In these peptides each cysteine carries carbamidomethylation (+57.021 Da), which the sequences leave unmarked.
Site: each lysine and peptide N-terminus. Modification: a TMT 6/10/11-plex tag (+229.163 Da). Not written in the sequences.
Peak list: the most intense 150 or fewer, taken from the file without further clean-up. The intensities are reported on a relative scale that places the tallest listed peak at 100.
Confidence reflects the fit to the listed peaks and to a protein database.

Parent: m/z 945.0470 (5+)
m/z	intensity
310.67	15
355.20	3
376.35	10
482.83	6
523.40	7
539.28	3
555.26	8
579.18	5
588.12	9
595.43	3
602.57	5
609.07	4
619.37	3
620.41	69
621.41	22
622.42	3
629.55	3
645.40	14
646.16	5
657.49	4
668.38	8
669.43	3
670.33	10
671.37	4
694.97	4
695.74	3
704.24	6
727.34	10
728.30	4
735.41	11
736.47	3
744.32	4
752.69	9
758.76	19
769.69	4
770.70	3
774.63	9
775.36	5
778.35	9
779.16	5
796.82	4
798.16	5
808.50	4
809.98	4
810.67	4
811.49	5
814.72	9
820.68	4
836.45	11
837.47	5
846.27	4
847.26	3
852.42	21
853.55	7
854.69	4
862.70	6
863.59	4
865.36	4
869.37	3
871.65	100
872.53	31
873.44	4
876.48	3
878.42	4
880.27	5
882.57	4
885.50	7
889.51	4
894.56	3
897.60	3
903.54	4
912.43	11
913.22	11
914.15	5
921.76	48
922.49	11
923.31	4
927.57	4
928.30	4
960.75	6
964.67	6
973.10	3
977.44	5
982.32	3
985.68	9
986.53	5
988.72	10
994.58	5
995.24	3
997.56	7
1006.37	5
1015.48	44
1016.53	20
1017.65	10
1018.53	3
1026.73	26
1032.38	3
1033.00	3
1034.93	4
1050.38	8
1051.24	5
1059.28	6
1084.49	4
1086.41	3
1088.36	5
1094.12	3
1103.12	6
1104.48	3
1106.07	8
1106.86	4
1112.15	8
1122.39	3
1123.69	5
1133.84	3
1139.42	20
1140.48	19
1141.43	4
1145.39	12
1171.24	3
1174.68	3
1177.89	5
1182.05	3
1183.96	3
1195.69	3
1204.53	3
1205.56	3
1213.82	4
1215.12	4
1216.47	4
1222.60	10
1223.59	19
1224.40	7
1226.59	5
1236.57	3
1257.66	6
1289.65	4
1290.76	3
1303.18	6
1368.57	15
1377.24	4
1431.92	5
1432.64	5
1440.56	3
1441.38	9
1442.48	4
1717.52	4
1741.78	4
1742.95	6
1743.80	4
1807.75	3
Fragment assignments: 310.67 = y3++, 376.35 = y1, 523.40 = y2, 588.12 = y8++, 620.41 = y3, 621.41 = y3 isotope, 645.40 = y9++, 735.41 = y4, 736.47 = y4 isotope, 778.35 = b11++, 836.45 = y5, 837.47 = y5 isotope, 852.42 = b5, 853.55 = b5 isotope, 871.65 = b12++, 921.76 = y14++, 985.68 = y15++, 1015.48 = b6, 1016.53 = b6 isotope, 1139.42 = y17++, 1174.68 = y8, 1226.59 = b8, 1289.65 = y9, 1290.76 = y9 isotope, 1741.78 = b12
Rank 1: MAYQEYPNSQNWPEDTNFCFQPEQVVDPIQTDPFK
Confidence in the match: high
Elemental formula: C207[13C]8H308N48[15N]2O66S2
Calculated monoisotopic mass: 4720.1932 Da
Matched intensity: 40%
Backbone bonds with an ion: 15 of 34
Protein: Microtubule-associated protein 4 (MAP4, P27816)
Location: 108-142
Species: Homo sapiens
Order not shown by the fragments: M1-E5, P7-N8, S9-N11, P13-F18, C19-F20, P22-V26, P28-Q30

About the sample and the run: Sample species: Homo sapiens. The protease here was trypsin. The instrument in this experiment was Orbitrap Fusion Lumos; ions were fragmented by CID. Fragment tolerance: 0.5 m/z.